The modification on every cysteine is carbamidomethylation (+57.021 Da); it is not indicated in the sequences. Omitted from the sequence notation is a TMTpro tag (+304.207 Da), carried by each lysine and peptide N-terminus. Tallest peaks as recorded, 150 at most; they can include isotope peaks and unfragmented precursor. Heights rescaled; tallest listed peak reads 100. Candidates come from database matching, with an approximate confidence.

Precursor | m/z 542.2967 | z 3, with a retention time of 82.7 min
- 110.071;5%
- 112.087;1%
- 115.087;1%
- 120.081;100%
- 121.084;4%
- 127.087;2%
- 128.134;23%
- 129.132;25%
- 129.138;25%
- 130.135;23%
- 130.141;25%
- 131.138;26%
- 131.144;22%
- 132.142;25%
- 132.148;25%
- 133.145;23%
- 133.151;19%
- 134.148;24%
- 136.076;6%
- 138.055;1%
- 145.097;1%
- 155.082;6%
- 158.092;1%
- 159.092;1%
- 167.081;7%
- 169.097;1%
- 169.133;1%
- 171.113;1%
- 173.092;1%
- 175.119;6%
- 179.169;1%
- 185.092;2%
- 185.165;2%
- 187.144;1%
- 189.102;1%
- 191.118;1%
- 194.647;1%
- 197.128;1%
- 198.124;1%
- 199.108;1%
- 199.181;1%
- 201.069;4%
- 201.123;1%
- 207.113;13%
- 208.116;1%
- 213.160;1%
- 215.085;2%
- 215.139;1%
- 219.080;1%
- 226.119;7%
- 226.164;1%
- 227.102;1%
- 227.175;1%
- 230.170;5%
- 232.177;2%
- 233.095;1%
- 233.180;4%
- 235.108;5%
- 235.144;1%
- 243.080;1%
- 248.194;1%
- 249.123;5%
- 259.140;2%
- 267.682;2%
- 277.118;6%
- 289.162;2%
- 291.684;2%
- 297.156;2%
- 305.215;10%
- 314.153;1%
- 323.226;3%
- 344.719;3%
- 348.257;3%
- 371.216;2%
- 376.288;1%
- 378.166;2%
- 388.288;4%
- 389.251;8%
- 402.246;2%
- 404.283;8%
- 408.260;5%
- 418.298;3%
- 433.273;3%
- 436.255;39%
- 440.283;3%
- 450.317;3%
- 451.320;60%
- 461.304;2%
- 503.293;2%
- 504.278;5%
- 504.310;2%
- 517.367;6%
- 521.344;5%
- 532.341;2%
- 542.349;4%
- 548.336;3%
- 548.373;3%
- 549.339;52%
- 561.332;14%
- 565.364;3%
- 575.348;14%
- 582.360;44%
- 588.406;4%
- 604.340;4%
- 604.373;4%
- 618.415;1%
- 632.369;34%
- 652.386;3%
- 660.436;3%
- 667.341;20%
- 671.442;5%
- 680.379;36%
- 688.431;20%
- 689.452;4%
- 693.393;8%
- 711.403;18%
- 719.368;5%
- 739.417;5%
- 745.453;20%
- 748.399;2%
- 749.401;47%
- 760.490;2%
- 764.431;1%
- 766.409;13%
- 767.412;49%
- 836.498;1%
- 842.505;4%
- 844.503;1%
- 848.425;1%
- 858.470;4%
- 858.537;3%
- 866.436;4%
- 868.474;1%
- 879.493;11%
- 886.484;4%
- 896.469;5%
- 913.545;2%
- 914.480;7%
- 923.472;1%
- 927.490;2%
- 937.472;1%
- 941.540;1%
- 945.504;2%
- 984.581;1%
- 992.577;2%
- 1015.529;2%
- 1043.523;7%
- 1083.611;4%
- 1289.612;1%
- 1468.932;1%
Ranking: {"MIMSFEMK": 0.99}
Calculated monoisotopic mass: 1623.8684 Da
Precursor error: -0.1 ppm
Explained intensity: 69%
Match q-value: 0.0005
Measured neutral mass: 1623.868 Da
Peak labels: 120.081 = immonium F; 121.084 = immonium F isotope; 128.134 = tag reporter; 129.132 = tag reporter; 129.138 = tag reporter; 130.135 = tag reporter; 130.141 = tag reporter; 131.138 = tag reporter; 131.144 = tag reporter; 132.142 = tag reporter; 132.148 = tag reporter; 133.145 = tag reporter; 133.151 = tag reporter; 134.148 = tag reporter; 201.069 = internal MS-H2O; 207.113 = internal SF-CO; 208.116 = internal SF-CO isotope; 219.080 = internal MS; 226.164 = y1++; 235.108 = internal SF; 249.123 = internal FE-CO; 277.118 = internal FE; 291.684 = y2++; 305.215 = intact tag; 408.260 = a1+; 436.255 = b1+; 451.320 = y1+; 521.344 = a2+; 549.339 = b2+; 582.360 = y2+; 652.386 = a3+; 680.379 = b3+; 693.393 = y3-H2O+; 711.403 = y3+; 739.417 = a4+; 749.401 = b4-H2O+; 767.412 = b4+; 858.470 = y4+; 886.484 = a5+; 896.469 = b5-H2O+; 914.480 = b5+; 927.490 = y5-H2O+; 945.504 = y5+; 1015.529 = a6+; 1043.523 = b6+

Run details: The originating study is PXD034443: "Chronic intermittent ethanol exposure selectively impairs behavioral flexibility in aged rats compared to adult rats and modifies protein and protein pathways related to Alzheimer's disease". The sample analysed here came from Rattus norvegicus. Sample details: material: hippocampus; time: aged (70 weeks old at start); tmt mix: ethanol gavage and water gavage rats; fraction: 5. The sample was digested using trypsin. Mass spectrometer used: Q Exactive HF.